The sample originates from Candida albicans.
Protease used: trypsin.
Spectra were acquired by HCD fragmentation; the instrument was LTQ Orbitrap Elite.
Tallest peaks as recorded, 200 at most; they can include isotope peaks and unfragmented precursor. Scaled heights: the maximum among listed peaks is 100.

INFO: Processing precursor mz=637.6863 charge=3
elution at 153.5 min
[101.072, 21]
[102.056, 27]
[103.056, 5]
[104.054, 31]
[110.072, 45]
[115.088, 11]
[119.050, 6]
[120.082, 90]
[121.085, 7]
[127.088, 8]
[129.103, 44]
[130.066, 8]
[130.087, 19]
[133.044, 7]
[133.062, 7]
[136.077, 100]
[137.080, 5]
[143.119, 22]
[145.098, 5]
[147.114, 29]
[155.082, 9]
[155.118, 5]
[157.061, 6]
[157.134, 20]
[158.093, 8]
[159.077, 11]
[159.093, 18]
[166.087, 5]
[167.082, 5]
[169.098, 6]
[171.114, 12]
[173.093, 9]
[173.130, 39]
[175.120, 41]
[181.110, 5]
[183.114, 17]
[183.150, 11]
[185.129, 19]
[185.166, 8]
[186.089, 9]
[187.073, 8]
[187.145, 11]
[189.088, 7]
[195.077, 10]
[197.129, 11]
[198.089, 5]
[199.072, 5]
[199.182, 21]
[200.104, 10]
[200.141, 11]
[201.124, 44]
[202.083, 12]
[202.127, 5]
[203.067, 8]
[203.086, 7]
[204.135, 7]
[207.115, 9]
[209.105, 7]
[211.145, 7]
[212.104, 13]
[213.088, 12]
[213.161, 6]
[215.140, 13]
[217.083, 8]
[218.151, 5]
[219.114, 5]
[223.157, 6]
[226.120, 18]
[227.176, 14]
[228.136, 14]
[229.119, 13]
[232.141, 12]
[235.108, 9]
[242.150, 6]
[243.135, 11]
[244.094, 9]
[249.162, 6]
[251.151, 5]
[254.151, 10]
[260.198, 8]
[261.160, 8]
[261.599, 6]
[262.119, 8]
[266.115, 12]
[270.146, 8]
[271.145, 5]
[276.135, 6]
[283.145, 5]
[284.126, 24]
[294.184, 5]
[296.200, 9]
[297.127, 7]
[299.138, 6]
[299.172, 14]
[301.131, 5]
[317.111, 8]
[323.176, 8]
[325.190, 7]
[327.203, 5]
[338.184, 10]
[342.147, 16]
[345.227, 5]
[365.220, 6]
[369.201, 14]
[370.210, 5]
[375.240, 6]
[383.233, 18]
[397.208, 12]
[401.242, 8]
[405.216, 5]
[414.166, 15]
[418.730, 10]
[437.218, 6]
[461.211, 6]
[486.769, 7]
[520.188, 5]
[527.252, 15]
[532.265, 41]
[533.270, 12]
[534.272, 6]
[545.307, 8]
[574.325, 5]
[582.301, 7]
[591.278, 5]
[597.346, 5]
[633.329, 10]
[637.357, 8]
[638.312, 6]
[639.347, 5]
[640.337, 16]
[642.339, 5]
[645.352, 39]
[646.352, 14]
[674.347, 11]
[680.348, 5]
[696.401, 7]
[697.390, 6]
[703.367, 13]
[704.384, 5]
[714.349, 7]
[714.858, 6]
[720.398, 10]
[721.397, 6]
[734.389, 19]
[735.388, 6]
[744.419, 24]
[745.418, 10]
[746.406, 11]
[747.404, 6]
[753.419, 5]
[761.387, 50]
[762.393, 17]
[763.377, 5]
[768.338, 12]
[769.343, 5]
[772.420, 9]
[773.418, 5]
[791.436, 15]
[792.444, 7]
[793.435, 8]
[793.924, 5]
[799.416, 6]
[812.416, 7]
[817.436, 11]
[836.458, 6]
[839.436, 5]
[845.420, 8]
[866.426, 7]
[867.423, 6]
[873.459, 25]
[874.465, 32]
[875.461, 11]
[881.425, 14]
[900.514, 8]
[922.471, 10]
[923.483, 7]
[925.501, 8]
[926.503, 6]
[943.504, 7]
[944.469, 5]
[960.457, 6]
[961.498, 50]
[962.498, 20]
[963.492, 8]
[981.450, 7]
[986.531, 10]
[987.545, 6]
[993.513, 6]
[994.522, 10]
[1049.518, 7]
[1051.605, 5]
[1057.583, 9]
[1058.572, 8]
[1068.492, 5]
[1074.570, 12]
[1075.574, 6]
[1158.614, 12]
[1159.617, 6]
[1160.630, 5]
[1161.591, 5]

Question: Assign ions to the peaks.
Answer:
| m/z | ion |
|---|---|
| 102.056 | imm(E) |
| 110.072 | imm(H) |
| 136.077 | imm(Y) |
| 137.080 | imm(Y) isotope |
| 158.093 | y1-NH3 |
| 175.120 | y1 |
| 183.150 | a2 |
| 211.145 | b2 |
| 232.141 | y2 |
| 299.138 | int. PNS |
| 317.111 | int. NSD |
| 323.176 | y5(2+) |
| 325.190 | b3 |
| 369.201 | y3 |
| 414.166 | int. PNSD |
| 527.252 | b5 |
| 532.265 | y4 |
| 533.270 | y4 isotope |
| 534.272 | y4 2nd isotope |
| 640.337 | b6 |
| 645.352 | y5 |
| 646.352 | y5 isotope |
| 744.419 | y6 |
| 745.418 | y6 isotope |
| 753.419 | b7 |
| 793.924 | y14(2+) |
| 836.458 | b8-H2O |
| 873.459 | y7 |
| 925.501 | b9 |
| 926.503 | b9 isotope |
| 986.531 | y8 |
| 1057.583 | y9 |
| 1158.614 | y10 |
| 1159.617 | y10 isotope |
| 1160.630 | y10 2nd isotope |

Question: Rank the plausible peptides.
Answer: LPNSDIITALEVLYHGR
ID confidence: very strong, 98%
Not ruled out: none

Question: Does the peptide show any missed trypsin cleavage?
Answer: No site was missed.

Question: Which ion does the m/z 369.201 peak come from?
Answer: The identity of the m/z 369.201 peak is y3: the last 3 residues (HGR), charge 1+.

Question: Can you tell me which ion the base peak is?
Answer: m/z 136.077 is labelled imm(Y), which refers to the immonium ion of tyrosine.

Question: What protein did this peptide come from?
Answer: Mediator of RNA polymerase II transcription subunit 14 (MED14, Q5AG31), residues 129 to 145.